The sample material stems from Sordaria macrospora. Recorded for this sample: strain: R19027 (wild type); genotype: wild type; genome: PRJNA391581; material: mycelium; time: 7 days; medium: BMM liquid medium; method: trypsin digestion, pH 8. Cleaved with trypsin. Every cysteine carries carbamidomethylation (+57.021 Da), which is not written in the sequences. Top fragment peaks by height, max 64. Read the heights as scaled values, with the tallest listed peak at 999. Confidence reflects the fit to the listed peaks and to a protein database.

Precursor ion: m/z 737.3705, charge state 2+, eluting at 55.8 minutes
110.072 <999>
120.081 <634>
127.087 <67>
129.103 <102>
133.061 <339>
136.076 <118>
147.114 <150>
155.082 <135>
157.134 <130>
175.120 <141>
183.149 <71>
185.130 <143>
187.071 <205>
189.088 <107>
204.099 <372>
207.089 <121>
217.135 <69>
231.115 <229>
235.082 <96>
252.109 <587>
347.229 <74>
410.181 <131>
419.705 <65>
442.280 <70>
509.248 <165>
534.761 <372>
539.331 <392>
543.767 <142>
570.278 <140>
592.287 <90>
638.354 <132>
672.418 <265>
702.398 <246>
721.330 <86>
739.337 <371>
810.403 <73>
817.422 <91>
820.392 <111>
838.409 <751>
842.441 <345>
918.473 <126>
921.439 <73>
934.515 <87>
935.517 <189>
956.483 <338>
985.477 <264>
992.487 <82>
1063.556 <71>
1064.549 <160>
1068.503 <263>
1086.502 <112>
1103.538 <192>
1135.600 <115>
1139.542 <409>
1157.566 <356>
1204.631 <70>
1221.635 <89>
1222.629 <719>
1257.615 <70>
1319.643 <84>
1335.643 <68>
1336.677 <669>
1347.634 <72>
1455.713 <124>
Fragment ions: y1 133.061 | y2 204.099 | y10 1064.549 | b4 410.181 | b5 509.248 | b7 739.337 | b8 838.409 | b8^2 419.705 | b9 985.477 | b10^2 543.767 | b11 1157.566 | y2-NH3 187.071 | b6-H2O 592.287 | b7-H2O 721.330 | b8-H2O 820.392 | b10-H2O 1068.503 | b10-H2O^2 534.761 | b11-H2O 1139.542 | b11-H2O^2 570.278 | AI-CO internal 157.134 | AI internal 185.130 | HN internal 252.109 | imm. H 110.072 | imm. F 120.081
Ranked matches:
1. TGHNVTEVFTAIAN (confidence 99%)
PTMs: none | Monoisotopic mass: 1472.7260 Da | Bonds covered: 9 of 13 | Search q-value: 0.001 | From protein: Vacuolar protein sorting-associated protein 21 (SMACR_02172, A0A8S8ZRD8) | Taxon: Sordaria macrospora | Precursor neutral mass: 1472.726 Da | Termini: one end was not made by the enzyme